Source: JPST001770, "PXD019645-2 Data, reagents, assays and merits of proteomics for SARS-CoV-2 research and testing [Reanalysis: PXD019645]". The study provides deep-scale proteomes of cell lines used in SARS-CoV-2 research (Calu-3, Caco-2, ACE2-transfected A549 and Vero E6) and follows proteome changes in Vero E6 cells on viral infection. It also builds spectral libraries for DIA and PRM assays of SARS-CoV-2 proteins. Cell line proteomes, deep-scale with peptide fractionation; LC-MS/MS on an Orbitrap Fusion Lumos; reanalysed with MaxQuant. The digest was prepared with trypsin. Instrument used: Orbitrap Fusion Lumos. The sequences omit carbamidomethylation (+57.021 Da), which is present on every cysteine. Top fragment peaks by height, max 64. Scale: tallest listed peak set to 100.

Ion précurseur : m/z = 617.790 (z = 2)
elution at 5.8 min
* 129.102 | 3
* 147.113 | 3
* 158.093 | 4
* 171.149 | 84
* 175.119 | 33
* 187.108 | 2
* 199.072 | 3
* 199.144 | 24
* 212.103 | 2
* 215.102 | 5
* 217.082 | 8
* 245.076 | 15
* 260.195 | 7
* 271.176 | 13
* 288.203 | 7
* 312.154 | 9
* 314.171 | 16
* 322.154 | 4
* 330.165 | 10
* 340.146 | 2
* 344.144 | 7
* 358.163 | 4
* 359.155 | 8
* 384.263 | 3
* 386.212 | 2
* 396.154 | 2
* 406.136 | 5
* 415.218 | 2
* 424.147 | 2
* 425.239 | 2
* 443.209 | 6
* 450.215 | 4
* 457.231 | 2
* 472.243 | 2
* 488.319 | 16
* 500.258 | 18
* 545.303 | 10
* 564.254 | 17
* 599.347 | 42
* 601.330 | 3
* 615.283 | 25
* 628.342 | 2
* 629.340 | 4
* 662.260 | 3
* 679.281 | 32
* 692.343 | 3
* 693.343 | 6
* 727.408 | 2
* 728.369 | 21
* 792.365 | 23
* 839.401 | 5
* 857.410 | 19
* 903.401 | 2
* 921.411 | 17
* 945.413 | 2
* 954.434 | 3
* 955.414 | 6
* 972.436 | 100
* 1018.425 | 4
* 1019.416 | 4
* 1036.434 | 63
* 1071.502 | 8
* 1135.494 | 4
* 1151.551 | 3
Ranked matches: {"VVDELDNQM[Oxidation]R": "secure"}
PTMs: oxidation on M9 | Monoisotopic mass: 1233.5660 Da | Matched intensity: 76% | Observed mass: 1233.565 Da | Stretches of unproven order: none
Peak annotations:
* 129.102 | 3 "?"
* 147.113 | 3 "?"
* 158.093 | 4 "y1-NH3"
* 171.149 | 84 "a2"
* 175.119 | 33 "y1"
* 187.108 | 2 "int(VD-CO)"
* 199.072 | 3 "?"
* 199.144 | 24 "b2"
* 212.103 | 2 "?"
* 215.102 | 5 "int(VD)"
* 217.082 | 8 "int(DE-CO)"
* 245.076 | 15 "int(DE)"
* 260.195 | 7 "?"
* 271.176 | 13 "?"
* 288.203 | 7 "?"
* 312.154 | 9 "?"
* 314.171 | 16 "b3"
* 322.154 | 4 "y2"
* 330.165 | 10 "?"
* 340.146 | 2 "y5++"
* 344.144 | 7 "int(VDE)"
* 358.163 | 4 "int(DEL)"
* 359.155 | 8 "?"
* 384.263 | 3 "?"
* 386.212 | 2 "y3-CH4SO"
* 396.154 | 2 "?"
* 406.136 | 5 "?"
* 415.218 | 2 "a4"
* 424.147 | 2 "?"
* 425.239 | 2 "?"
* 443.209 | 6 "b4"
* 450.215 | 4 "y3"
* 457.231 | 2 "int(VDEL)"
* 472.243 | 2 "?"
* 488.319 | 16 "?"
* 500.258 | 18 "y4-CH4SO"
* 545.303 | 10 "?"
* 564.254 | 17 "y4"
* 599.347 | 42 "?"
* 601.330 | 3 "?"
* 615.283 | 25 "y5-CH4SO"
* 628.342 | 2 "?"
* 629.340 | 4 "?"
* 662.260 | 3 "y5-NH3"
* 679.281 | 32 "y5"
* 692.343 | 3 "?"
* 693.343 | 6 "?"
* 727.408 | 2 "?"
* 728.369 | 21 "y6-CH4SO"
* 792.365 | 23 "y6"
* 839.401 | 5 "?"
* 857.410 | 19 "y7-CH4SO"
* 903.401 | 2 "y7-H2O"
* 921.411 | 17 "y7"
* 945.413 | 2 "?"
* 954.434 | 3 "?"
* 955.414 | 6 "?"
* 972.436 | 100 "y8-CH4SO"
* 1018.425 | 4 "y8-H2O"
* 1019.416 | 4 "y8-NH3"
* 1036.434 | 63 "y8"
* 1071.502 | 8 "y9-CH4SO"
* 1135.494 | 4 "y9"
* 1151.551 | 3 "?"